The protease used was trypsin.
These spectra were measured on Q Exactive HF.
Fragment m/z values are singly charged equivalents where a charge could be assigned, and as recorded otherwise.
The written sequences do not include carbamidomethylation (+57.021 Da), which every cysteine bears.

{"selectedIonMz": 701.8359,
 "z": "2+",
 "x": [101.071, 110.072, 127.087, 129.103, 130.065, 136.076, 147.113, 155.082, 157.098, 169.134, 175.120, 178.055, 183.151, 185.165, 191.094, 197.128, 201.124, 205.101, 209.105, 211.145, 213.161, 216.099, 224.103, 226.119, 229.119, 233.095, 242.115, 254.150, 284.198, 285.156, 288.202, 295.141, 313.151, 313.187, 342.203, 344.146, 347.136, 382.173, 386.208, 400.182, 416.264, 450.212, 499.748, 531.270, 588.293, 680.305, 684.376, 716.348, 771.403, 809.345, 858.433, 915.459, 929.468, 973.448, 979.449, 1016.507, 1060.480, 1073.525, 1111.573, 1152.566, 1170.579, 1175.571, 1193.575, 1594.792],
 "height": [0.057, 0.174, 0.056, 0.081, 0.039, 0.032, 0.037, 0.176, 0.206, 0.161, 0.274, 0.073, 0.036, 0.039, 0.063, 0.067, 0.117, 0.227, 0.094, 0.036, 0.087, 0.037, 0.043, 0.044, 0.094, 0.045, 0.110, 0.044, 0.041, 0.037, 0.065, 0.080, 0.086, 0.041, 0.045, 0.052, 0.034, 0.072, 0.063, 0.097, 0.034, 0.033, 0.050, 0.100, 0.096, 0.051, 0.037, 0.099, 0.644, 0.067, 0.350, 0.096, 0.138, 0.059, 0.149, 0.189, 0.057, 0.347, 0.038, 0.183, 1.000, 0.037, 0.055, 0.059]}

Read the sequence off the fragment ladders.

A precursor at m/z 701.8359 with charge 2+ means a neutral mass of 1401.657 Da.

Start at 19.018 (water plus a proton) and follow the y series from the C-terminus:
y1 175.120: +156.102 = R
y2 288.202: +113.082 = L/I
y3 416.264: +128.062 = Q
y(n) 771.403: +355.139 = a gap that this step does not resolve
y(n) 858.433: +87.030 = S
y(n) 929.468: +71.035 = A
y(n) 1016.507: +87.039 = S
y(n) 1073.525: +57.018 = G
y(n) 1170.579: +97.054 = P
How far from the last y ion to MH+? 232.09 = a mass that would fit M + T

Combined: (232.09 Da)PGSAS(355.139 Da)QLR. These steps give only the mass of each gap. L = Leu or Ile.

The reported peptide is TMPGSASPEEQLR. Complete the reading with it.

232.09: TM, 232.088 by calculation
355.139: PEE, 355.138 by calculation
The whole peptide comes to 1401.656 Da, against 1401.657 measured.

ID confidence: 99%
Peaks accounted for: 101.071 is imm. Q, 127.087 is int PG-CO, 155.082 is int PG, 175.120 is y1, 205.101 is a2, 216.099 is int GSA, 224.103 is int PGS-H2O, 233.095 is b2, 242.115 is int PGS, 288.202 is y2, 313.151 is int PGSA, 386.208 is y6^2+, 400.182 is int PGSAS, 416.264 is y3, 499.748 is y9-H2O^2+, 771.403 is y6, 858.433 is y7, 929.468 is y8, 1016.507 is y9, 1073.525 is y10, 1152.566 is y11-H2O, 1170.579 is y11